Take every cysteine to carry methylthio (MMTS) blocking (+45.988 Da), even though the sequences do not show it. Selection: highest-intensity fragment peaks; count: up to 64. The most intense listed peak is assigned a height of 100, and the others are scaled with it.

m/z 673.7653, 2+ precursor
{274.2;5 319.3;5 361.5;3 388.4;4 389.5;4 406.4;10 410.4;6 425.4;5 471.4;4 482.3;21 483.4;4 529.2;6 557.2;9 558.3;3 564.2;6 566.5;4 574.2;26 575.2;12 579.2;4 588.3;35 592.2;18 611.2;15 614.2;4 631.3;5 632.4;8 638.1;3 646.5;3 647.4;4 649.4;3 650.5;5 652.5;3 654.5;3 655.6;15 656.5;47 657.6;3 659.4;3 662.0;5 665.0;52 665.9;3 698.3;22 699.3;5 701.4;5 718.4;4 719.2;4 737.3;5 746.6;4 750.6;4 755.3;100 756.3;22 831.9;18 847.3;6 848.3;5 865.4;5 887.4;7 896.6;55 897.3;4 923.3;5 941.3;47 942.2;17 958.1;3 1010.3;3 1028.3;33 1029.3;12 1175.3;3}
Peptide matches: {"GNFSWGSEGCTR": "99%"}
Modifications: only the fixed ones
Elemental formula: C55H79N17O19S2
Calculated mass: 1345.5180 Da
Precursor error: -1.4 ppm
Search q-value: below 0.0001
Marked peaks: 319.3 b3; 406.4 b4; 482.3 y4; 483.4 y4 M+1; 564.2 a5; 574.2 b5-H2O; 588.3 y10^2+; 592.2 b5; 611.2 y5; 631.3 b6-H2O; 649.4 b6; 665.0 precursor-H2O^2+; 698.3 y6; 699.3 y6 M+1; 718.4 b7-H2O; 737.3 y7-H2O; 755.3 y7; 756.3 y7 M+1; 847.3 b8-H2O; 865.4 b8; 923.3 y8-H2O; 941.3 y8; 942.2 y8 M+1; 1010.3 y9-H2O; 1028.3 y9; 1029.3 y9 M+1

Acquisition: Derived from Bemisia tabaci. Recorded for this sample: material: whole adult insects; medium: cotton seedlings. Digested with trypsin. Data were collected on LTQ Orbitrap Velos. MS2 resolution: low (0.5 m/z tolerance).